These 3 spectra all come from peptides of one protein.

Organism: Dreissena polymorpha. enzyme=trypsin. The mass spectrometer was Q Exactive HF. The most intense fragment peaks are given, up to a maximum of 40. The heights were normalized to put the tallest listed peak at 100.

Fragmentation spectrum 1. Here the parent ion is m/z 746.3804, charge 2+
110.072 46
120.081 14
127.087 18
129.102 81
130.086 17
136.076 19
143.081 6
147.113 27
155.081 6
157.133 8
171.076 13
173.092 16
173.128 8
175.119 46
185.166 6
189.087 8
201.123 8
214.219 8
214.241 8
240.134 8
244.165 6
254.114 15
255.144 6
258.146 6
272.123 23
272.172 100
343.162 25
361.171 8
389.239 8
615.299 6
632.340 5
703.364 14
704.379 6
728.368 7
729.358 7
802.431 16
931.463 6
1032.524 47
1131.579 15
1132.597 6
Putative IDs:
#1 TSTAVTEVNAELEK (prob. 99%)
Fragment matches: y1-H2O+ = 129.102, y1-NH3+ = 130.086, y1+ = 147.113, b2-H2O+ = 171.076, b2+ = 189.087, y2-H2O+ = 258.146, b3-H2O+ = 272.123, b4-H2O+ = 343.162, b4+ = 361.171, y3+ = 389.239, y6+ = 703.364, y7+ = 802.431, y8+ = 931.463, y9+ = 1032.524, y10+ = 1131.579

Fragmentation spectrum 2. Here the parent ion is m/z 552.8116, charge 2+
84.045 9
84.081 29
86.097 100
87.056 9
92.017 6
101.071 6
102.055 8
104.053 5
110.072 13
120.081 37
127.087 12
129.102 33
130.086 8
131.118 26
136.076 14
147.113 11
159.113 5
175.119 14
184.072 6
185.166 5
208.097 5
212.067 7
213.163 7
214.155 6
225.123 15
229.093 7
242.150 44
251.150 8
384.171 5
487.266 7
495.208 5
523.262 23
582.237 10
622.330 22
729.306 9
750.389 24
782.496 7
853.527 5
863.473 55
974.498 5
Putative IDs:
#1 LQLQVGQYR (prob. 99%)
Fragment matches: immonium Q-NH3 = 84.045, immonium L/I = 86.097, immonium Q = 101.071, immonium Y = 136.076, y1+ = 175.119, a2+ = 214.155, b2-NH3+ = 225.123, b2+ = 242.150, y4+ = 523.262, y5+ = 622.330, y6+ = 750.389, y7+ = 863.473, y8-NH3+ = 974.498

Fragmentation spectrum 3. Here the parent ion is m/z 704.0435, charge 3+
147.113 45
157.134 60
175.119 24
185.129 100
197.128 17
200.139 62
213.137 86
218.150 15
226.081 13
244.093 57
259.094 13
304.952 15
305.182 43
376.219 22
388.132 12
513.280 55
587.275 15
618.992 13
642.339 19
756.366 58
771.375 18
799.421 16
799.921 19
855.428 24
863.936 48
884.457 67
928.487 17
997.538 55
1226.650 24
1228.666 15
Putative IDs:
#1 LAAKEEELTQLKNEHASAK (prob. 99%)
Fragment matches: y1+ = 147.113, a2+ = 157.134, b2+ = 185.129, y2-H2O+ = 200.139, y2+ = 218.150, int NE-H2O = 226.081, int NE = 244.093, int EE = 259.094, y3+ = 305.182, y4+ = 376.219, int EEE = 388.132, y5+ = 513.280, y16+++ = 618.992, b6+ = 642.339, y7+ = 756.366, b7+ = 771.375, b14++ = 799.421, b14++ isotope = 799.921, y15-NH3++ = 855.428, y15++ = 863.936, b8+ = 884.457, y9+ = 997.538, b11+ = 1226.650

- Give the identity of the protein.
  Uncharacterized protein (DPMN_088340, A0A9D4QX75).

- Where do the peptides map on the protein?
  LQLQVGQYR (741-749), LAAKEEELTQLKNEHASAK (777-795), TSTAVTEVNAELEK (849-862).

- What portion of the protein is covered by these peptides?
  Coverage by residue: 42 of 955 (4%).